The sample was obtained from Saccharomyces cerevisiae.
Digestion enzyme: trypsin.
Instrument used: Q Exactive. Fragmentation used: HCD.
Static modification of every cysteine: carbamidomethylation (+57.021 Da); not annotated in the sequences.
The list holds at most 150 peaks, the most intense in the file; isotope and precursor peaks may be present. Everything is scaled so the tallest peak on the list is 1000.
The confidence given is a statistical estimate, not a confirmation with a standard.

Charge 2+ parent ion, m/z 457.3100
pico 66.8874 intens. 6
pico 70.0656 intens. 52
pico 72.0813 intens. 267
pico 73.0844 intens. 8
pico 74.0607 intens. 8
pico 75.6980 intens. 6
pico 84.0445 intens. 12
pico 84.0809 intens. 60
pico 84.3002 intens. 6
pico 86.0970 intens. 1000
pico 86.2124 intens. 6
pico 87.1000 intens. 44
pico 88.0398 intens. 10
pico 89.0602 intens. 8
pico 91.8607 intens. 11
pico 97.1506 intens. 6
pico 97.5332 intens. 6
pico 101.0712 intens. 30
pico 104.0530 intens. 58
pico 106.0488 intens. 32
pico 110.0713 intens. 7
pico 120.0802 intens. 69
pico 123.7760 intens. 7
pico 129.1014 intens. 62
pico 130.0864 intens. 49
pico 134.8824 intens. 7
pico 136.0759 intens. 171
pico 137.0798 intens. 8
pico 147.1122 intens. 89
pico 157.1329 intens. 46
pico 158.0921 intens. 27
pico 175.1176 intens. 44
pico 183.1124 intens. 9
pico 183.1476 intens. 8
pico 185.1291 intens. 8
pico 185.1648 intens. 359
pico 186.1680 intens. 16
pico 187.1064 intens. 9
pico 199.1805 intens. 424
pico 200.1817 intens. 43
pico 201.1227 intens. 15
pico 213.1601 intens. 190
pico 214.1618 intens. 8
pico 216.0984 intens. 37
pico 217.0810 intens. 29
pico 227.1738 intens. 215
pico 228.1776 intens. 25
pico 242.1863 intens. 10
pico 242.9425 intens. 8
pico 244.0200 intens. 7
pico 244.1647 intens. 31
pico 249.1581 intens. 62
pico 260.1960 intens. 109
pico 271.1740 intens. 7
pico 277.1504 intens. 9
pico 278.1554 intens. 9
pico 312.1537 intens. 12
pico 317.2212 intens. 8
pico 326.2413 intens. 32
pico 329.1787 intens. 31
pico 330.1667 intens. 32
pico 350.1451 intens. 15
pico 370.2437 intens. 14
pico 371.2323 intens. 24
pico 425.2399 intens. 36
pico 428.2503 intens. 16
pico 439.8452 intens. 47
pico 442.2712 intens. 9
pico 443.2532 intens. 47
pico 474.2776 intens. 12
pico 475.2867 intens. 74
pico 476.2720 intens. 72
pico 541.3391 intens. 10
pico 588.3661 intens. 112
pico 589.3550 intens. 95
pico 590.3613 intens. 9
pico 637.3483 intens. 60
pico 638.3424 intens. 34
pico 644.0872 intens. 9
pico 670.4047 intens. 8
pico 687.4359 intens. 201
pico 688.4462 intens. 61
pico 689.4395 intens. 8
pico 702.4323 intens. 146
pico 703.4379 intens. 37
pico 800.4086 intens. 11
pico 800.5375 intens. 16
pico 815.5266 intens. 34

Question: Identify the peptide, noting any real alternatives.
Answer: LLVLSQLK
Probability correct: 0.90

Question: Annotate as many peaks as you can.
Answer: Imm-V at 72.0813, Imm-V iso1 at 73.0844, Imm-Q-NH3 at 84.0445, Imm-K-NH3 at 84.0809, Imm-L/I at 86.0970, Imm-L/I iso1 at 87.1000, Imm-Q at 101.0712, y1-H2O+ at 129.1014, y1-NH3+ at 130.0864, y1+ at 147.1122, internal LS-H2O at 183.1124, internal LV-CO at 185.1648, internal LV-CO iso1 at 186.1680, a2+ at 199.1805, a2+ iso1 at 200.1817, internal LS at 201.1227, internal LV at 213.1601, internal LV iso1 at 214.1618, internal SQ at 216.0984, b2+ at 227.1738, b2+ iso1 at 228.1776, y2-H2O+ at 242.1863, y2+ at 260.1960, b3+ at 326.2413, internal LSQ at 329.1787, y3-H2O+ at 370.2437, y3-NH3+ at 371.2323, internal VLSQ at 428.2503, y4+ at 475.2867, y5+ at 588.3661, y6-NH3+ at 670.4047, y6+ at 687.4359

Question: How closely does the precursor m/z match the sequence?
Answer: The calculated value is m/z 457.3077, and the resulting error is +5.1 ppm.

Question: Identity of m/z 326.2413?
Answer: The ion b3+ accounts for m/z 326.2413: the first 3 residues (LLV), charge 1+.

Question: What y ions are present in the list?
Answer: y1, y2, y4, y5 and y6.

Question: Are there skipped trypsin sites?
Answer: No, none.